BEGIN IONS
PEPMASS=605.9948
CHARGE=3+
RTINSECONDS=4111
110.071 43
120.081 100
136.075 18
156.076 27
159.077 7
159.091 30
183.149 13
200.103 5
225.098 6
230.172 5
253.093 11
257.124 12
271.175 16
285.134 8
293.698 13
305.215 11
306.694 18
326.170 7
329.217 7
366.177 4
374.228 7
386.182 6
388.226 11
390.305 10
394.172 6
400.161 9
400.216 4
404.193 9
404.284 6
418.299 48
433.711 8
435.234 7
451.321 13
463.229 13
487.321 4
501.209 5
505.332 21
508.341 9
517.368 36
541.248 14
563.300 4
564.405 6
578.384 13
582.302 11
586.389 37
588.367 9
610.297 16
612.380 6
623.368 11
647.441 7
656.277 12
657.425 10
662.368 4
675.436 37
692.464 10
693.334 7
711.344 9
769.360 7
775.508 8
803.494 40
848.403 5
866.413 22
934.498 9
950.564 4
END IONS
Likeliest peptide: [TMTpro]-LVSAQFPIDHFTH
Probability: 99%
PTMs: a TMTpro tag on the N-terminus
Chemical formula: C79[13C]7H127N19[15N]2O22
Calculated mass: 1814.9640 Da
Error: -0.8 ppm
Bond coverage: 11 of 12
Source protein: Helicase MOV-10 (MOV10, Q9HCE1)
Residues: 629-641
Taxon: Homo sapiens
Observed mass: 1814.963 Da
Cleavage: one end was not made by the enzyme
Residues whose order the peaks leave open: S3-A4
Fragment matches: 156.076: y1, 257.124: y2, 404.193: y3, 541.248: y4, 656.277: y5, 769.360: y6, 866.413: y7, 433.711: y7^2, 418.299: b1, 517.368: b2, 675.436: b4, 803.494: b5, 950.564: b6, 386.182: y3-H2O, 848.403: y7-H2O, 586.389: b3-H2O, 657.425: b4-H2O, 390.305: a1, 647.441: a4, 159.077: internal-SA, 200.103: internal-AQ, 225.098: internal-DH-CO, 253.093: internal-DH, 285.134: internal-HF, 326.170: internal-PID, 366.177: internal-IDH, 400.161: internal-DHF, 463.229: internal-PIDH, 501.209: internal-DHFT, 610.297: internal-PIDHF, 711.344: internal-PIDHFT, 110.071: imm. H, 120.081: imm. F, 305.215: whole tag

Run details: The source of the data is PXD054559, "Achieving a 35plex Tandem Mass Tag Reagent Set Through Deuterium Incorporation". Sample organism: Homo sapiens. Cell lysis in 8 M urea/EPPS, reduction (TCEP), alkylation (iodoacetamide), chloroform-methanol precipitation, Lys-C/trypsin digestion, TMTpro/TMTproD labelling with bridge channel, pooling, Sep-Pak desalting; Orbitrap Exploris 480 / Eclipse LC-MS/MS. The sample: material: cells. Digestion of the proteins employed trypsin. Tandem mass spectra were obtained by HCD.